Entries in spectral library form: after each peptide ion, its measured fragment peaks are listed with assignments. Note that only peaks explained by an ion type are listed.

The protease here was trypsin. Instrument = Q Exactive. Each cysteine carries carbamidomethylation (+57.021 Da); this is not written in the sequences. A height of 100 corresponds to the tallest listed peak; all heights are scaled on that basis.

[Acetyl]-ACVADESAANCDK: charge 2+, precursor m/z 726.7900
129.102 <21> y1-H2O
130.086 <6> y1-NH3
133.043 <15> imm(C(cam))
147.113 <14> y1
232.111 <17> internal-CV-CO
245.077 <4> internal-DE
246.091 <22> a2
256.075 <14> b2-H2O
260.106 <8> internal-CV
262.139 <13> y2
274.085 <100> b2
276.064 <5> internal-CD
355.144 <5> b3-H2O
373.154 <14> b3
390.108 <7> internal-NCD
422.170 <37> y3
461.146 <5> internal-ANCD
519.187 <14> y4-NH3
536.212 <35> y4
590.224 <6> y5-NH3
607.251 <27> y5
678.288 <16> y6
765.320 <23> y7
876.349 <7> y8-H2O
894.362 <15> y8
1009.390 <18> y9
1063.397 <4> y10-NH3
1080.425 <34> y10
1179.497 <11> y11
Confidence: 85%